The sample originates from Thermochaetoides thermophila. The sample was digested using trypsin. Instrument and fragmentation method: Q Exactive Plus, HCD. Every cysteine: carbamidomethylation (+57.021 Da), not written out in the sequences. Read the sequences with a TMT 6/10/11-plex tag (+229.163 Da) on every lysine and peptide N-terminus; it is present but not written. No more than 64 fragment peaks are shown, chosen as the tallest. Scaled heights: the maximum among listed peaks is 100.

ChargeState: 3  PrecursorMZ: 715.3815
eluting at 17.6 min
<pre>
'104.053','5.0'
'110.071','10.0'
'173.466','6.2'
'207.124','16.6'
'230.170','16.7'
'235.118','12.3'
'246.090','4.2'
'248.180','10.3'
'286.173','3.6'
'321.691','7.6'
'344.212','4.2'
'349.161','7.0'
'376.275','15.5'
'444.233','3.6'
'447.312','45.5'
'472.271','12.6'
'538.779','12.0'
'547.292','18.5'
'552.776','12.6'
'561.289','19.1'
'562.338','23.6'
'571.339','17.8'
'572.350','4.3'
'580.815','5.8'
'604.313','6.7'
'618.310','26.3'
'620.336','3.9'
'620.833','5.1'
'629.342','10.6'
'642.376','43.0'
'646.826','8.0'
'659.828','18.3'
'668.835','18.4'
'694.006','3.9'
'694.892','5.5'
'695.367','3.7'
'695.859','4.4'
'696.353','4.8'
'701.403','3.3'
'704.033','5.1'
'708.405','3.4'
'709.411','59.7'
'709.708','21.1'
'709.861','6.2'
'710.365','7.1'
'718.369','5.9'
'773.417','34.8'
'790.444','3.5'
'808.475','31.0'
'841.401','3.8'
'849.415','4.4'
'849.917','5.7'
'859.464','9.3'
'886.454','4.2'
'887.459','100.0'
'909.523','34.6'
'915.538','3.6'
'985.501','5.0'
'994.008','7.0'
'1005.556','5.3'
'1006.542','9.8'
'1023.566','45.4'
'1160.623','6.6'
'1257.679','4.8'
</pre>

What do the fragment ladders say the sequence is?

The uncharged mass of the precursor at m/z 715.3815 (3+) is 2143.123 Da.

y ladder as read from the C-terminus, with water plus a proton (19.018) as the base:
y1 376.275: +357.257 = K(+229.16)
y2 447.312: +71.037 = A
y3 562.338: +115.026 = D
y4 709.411: +147.073 = F
y5 808.475: +99.064 = V
y6 909.523: +101.048 = T
y7 1023.566: +114.043 = N
y8 1160.623: +137.057 = H
y9 1257.679: +97.056 = P
Remainder from the last y ion to MH+: 886.45 = an unassigned stretch

From a start of one proton (1.007), the b ions read from the N-terminal end:
b1 344.212: +343.205 = N with the terminal +229.16
b2 472.271: +128.059 = Q
b3 571.339: +99.068 = V
b4 642.376: +71.037 = A
b5 773.417: +131.041 = M
b6 887.459: +114.042 = N

The matched sequence, NQVAMNPHNTVFDAK, has a theoretical mass of 2143.125 Da.

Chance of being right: 0.99
Annotation:
  376.275 y1+
  447.312 y2+
  562.338 y3+
  709.411 y4+
  808.475 y5+
  909.523 y6+
  1023.566 y7+
  1160.623 y8+
  580.815 y8++
  1257.679 y9+
  629.342 y9++
  344.212 b1+
  472.271 b2+
  571.339 b3+
  642.376 b4+
  773.417 b5+
  887.459 b6+
  561.289 b8++
  618.310 b9++
  668.835 b10++
  718.369 b11++
  849.415 b13++
  1005.556 y7-H2O+
  1006.542 y7-NH3+
  620.336 y9-H2O++
  620.833 y9-NH3++
  552.776 b8-NH3++
  659.828 b10-H2O++
  709.861 b11-NH3++
  859.464 a6+
  709.708 p-NH3+++
  207.124 internal PH-CO
  235.118 internal PH
  246.090 internal MN
  349.161 internal NPH
  104.053 immonium M
  110.071 immonium H
  230.170 intact tag
  710.365 b11-NH3++ isotope
  849.917 b13++ isotope